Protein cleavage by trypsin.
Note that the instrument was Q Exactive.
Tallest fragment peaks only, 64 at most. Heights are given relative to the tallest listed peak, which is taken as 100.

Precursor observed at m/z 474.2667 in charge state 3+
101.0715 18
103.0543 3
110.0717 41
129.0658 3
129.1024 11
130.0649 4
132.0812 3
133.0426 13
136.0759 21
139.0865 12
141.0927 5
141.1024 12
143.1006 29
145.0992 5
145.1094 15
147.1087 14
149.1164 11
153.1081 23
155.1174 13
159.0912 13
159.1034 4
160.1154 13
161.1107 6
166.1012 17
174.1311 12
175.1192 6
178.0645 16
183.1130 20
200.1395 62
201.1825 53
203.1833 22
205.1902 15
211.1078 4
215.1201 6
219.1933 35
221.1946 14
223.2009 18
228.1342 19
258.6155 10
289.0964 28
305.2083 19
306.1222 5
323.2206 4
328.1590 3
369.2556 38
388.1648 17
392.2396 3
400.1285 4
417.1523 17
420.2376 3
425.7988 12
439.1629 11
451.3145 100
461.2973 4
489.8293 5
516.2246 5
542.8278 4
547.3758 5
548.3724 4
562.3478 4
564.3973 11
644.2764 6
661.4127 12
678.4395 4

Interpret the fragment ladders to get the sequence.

The precursor at m/z 474.2667 with charge 3+ has a neutral mass of 1419.778 Da.

y ladder (C-terminus first), start = water + proton (19.018):
y1 451.3145: +432.2967 = K(+304.21)
y2 564.3973: +113.0828 = L/I
y3 678.4395: +114.0422 = N
What is left from the last y ion to MH+: 742.35 = a gap (residues unknown)

Beginning at a proton (1.007), read the b ions from the N-terminus:
b2 228.1342: +227.1269 = a gap (could be A + R, or L/I + N, or Q + V, in either order)
b3 388.1648: +160.0306 = C(+57.02)
b4 516.2246: +128.0598 = Q
b5 644.2764: +128.0518 = Q

Between the cleavages of b 644.2764 and y 678.4395, by the precursor mass: 99.08 = V

That gives (227.1269 Da)C[+57.0215]QQVNLK[+304.2054]; these steps do not settle the rest. L = Leu or Ile.

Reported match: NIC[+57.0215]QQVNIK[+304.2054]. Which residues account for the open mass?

NI accounts for the 227.1269 gap (calc. 227.127).
Calculated mass 1419.781 Da; observed 1419.778 Da.

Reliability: confident
Matched peaks: 451.3145 is y_1, 564.3973 is y_2, 678.4395 is y_3, 228.1342 is b_2, 388.1648 is b_3, 516.2246 is b_4, 644.2764 is b_5, 547.3758 is y_2-NH3, 661.4127 is y_3-NH3, 211.1078 is b_2-NH3, 200.1395 is a_2, 417.1523 is C[+57.0215]QQ internal, 101.0715 is imm(Q), 133.0426 is imm(C(cam)), 305.2083 is tag ion